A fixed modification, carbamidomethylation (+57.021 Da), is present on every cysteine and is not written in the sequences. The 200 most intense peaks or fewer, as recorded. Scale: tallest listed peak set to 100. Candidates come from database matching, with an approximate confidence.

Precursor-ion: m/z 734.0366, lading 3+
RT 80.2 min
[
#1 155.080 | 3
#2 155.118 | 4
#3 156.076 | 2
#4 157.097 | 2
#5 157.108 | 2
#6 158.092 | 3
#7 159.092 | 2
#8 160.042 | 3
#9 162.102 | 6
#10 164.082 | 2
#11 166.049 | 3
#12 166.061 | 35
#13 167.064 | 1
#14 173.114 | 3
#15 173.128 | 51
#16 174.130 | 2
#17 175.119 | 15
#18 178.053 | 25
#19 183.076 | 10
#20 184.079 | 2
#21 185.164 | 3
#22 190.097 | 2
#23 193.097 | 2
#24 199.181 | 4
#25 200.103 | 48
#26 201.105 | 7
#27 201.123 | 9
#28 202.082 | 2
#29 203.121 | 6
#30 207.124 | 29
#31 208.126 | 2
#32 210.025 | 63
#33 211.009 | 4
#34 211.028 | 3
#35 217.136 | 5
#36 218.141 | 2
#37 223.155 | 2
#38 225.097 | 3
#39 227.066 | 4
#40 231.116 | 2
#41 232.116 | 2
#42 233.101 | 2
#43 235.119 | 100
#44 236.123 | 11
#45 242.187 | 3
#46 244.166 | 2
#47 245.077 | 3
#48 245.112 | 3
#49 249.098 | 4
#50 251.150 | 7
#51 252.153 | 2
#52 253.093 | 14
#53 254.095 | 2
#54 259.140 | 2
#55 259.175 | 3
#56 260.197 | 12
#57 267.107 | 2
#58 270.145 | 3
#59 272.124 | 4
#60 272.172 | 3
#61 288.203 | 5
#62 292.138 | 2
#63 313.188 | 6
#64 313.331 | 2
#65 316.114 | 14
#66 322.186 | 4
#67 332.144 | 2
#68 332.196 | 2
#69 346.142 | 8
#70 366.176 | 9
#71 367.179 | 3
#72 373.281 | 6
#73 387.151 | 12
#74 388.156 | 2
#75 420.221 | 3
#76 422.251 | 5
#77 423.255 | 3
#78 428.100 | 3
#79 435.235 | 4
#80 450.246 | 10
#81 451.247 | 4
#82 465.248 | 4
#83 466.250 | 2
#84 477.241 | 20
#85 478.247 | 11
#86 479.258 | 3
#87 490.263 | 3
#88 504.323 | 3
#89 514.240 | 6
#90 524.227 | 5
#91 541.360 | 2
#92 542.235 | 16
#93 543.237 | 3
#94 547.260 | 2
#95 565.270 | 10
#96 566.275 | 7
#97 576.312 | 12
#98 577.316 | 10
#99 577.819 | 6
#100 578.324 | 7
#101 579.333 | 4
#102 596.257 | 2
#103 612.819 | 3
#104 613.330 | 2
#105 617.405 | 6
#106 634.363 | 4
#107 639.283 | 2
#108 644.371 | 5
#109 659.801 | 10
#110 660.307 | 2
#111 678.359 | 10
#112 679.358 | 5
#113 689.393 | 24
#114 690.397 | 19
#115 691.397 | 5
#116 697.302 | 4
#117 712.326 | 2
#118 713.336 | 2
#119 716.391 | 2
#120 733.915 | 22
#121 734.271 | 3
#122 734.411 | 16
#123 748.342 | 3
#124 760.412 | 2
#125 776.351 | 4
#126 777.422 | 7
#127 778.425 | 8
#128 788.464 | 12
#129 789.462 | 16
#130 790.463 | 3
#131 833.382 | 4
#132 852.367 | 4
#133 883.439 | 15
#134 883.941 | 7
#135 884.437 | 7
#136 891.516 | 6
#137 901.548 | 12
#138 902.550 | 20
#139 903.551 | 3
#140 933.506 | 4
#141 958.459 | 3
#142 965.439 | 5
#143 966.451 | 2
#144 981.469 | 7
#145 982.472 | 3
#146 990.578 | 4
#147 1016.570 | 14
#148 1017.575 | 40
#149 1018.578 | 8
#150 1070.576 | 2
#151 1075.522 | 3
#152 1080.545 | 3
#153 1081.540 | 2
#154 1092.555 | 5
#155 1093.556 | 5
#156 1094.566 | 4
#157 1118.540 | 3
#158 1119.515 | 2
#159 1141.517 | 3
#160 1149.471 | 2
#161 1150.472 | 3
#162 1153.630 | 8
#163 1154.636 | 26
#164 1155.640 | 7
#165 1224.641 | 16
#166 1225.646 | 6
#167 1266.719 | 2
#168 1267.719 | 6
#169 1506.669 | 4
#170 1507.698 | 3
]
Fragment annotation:
a2 173.13
y11 1224.64
y16^2 883.44
y2 260.20
b2 201.12
y16^2+2i 884.44
y16^2+i 883.94
y3 373.28
y5 617.41
y11+i 1225.65
b4 435.24
y8 933.51
b9-18 958.46
y2-18 242.19
y11^2 612.82
y4 504.32
a2+i 174.13
Match: SIPHPGYSHPGHSNDLMLIK
Conf.: 90%
Modifications: none | Formula: C98H150N28O28S | Cleavages seen: 8 of 19 | Precursor neutral mass: 2199.088 Da | Order not shown by the fragments: S1-I2, P3-H4, P5-H9, P10-H12, S13-D15, I19-K20

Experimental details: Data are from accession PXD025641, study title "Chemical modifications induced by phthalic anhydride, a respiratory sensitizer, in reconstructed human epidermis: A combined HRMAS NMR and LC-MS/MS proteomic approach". Derived from Homo sapiens. Recorded for this sample: material: reconstructed human epidermis; treatment: phthalic anhydride (13C). Proteins were cut into peptides with trypsin. Acquisition was done on Q Exactive HF.